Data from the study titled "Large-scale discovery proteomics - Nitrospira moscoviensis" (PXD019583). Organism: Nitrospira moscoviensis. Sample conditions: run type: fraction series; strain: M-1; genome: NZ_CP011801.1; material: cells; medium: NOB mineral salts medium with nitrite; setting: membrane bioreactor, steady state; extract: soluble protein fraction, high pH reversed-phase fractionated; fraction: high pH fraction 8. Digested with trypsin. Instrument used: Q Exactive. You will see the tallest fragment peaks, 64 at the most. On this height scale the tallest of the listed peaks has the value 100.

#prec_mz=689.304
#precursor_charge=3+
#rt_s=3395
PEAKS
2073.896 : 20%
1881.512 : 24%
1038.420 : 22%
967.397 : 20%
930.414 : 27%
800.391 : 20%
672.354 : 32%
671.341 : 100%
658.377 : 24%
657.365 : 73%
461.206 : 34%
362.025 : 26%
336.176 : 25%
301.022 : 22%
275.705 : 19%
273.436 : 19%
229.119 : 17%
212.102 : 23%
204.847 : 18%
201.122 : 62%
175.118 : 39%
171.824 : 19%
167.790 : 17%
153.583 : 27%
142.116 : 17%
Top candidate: EQDAHWAEAPMEPLGNDR
Probability correct: 90%
PTMs: none | From protein: Alpha-1,4-glucan:maltose-1-phosphate maltosyltransferase (glgE, A0A0K2GI06) | Location: 57-74 | Observed mass: 2064.890 Da
Explained peaks: y1 at 175.118; y6^2+ at 336.176; y4 at 461.206; y6 at 671.341; y7 at 800.391; b8 at 967.397; b9 at 1038.420